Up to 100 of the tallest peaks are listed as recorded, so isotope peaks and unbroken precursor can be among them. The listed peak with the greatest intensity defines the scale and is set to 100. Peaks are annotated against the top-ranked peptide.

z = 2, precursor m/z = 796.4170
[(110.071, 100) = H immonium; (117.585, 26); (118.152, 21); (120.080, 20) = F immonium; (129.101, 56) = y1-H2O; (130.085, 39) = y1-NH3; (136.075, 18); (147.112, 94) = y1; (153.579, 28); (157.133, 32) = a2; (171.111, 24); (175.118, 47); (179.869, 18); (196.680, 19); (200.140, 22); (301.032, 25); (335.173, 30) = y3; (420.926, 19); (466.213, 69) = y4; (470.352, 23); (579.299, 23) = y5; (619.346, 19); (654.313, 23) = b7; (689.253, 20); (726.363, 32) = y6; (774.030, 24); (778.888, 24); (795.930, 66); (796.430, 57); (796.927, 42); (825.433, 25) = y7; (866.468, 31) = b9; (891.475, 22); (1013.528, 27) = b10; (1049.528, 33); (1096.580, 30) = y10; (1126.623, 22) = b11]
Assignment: LASSHGTLVFLMGMK
Match confidence: almost certain
Elemental formula: C71H118N18O19S2
Monoisotopic mass: 1590.8262 Da
Error: -4.2 ppm
Matched intensity: 52%
Backbone bonds with an ion: 8 of 14
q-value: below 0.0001
Protein match: uroporphyrinogen-III C-methyltransferase (hemD, A0A0K2GBE6)
Taxon: Nitrospira moscoviensis

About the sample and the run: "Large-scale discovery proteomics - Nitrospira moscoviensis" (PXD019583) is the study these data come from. Organism(s): Nitrospira moscoviensis. The sample: run type: fraction series; strain: M-1; genome: NZ_CP011801.1; material: cells; medium: NOB mineral salts medium with nitrite; setting: membrane bioreactor, steady state; extract: soluble protein fraction, high pH reversed-phase fractionated; fraction: high pH fraction 8. The peptides result from digestion with trypsin. Spectra were acquired on Q Exactive.